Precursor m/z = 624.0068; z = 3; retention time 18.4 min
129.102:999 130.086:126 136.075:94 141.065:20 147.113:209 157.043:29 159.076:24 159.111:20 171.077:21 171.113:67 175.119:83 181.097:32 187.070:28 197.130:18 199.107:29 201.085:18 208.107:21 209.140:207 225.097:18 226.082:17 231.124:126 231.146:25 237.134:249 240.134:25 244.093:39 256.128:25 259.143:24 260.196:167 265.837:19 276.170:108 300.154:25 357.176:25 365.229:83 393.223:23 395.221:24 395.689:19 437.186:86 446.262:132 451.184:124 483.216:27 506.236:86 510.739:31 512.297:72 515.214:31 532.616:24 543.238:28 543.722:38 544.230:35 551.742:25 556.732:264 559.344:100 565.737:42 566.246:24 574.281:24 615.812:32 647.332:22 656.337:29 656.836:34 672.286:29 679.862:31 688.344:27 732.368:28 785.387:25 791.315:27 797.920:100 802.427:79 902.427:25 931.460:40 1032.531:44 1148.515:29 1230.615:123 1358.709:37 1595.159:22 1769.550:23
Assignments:
y(1)-H2O+	129.102
y(1)+	147.113
y(2)+	260.196
y(4)+	446.262
y(1)-NH3+	130.086
y(11)+	1230.615
b(2)+	276.170
y(5)+	559.344
y(14)++	797.920
int. KHV	365.229
y(7)+	802.427
b(4)+	512.297
y(8)+	931.460
y(12)+	1358.709
b(11)++ 13C	656.836
y(11)++	615.812
y(12)++	679.862
b(11)++	656.337
int. PTTENE	672.286
int. PTTEN	543.238
int. NEI	357.176
int. PTT	300.154
b(2)-NH3+	259.143
b(3)-H2O+	395.221
b(11)-H2O++	647.332
Suggested sequence: FKHVKPTTENEIGEIK, probability 99%
Modified residues: none
Molecular formula: C84H136N22O26
Precursor mass error: -0.6 ppm
Protein match: Large ribosomal subunit protein uL24c (rpl24, A0T0J0)
Species: Phaeodactylum tricornutum

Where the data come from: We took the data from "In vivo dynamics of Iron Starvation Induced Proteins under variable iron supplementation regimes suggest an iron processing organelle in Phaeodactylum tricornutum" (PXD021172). Sample species: Phaeodactylum tricornutum. Cleaved with trypsin. Which instrument? Q Exactive Plus.